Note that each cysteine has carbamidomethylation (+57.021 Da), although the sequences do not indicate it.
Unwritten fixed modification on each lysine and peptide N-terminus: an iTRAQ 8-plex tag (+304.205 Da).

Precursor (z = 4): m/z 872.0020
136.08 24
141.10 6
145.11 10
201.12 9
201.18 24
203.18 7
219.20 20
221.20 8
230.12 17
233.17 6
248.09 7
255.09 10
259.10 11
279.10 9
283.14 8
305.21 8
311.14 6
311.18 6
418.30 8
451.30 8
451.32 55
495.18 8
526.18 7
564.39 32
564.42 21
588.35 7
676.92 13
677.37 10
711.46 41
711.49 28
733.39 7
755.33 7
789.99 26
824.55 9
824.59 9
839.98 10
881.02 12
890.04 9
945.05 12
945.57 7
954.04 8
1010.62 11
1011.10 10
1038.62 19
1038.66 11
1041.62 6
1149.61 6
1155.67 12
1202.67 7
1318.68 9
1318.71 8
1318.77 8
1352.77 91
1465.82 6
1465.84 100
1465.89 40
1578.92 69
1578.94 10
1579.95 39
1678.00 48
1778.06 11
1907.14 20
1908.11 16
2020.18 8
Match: SKVDAGADLIVTQLFYDTDIFLK (0.99)
PTMs: only the fixed ones
Calculated monoisotopic mass: 3483.9633 Da
Matched intensity: 46%
Backbone bonds with an ion: 13 of 22
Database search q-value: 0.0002
Neutral mass: 3483.979 Da
What each peak is: Y immonium 136.08, int. VT 201.12, int. FY-CO 283.14, intact tag 305.21, int. FY 311.14, y1 451.32, y2 564.39, y9++ 733.39, b2 824.55, b12-H2O++ 881.02, b12++ 890.04, b13-H2O++ 945.05, b13++ 954.04, b14++ 1010.62, b4 1038.66, y7 1155.67, y8 1318.71, b8 1352.77, b9 1465.84, b10 1578.94, b11 1678.00, b13 1907.14, b14 2020.18

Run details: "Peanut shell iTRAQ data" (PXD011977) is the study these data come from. The biological source of the sample is Arachis hypogaea. Sample conditions: run type: fraction series; material: shell; extract: high-pH reversed-phase peptide fraction; itraq channels: mixed treatment conditions. Digestion enzyme: trypsin. What were the spectra measured on? TripleTOF 5600.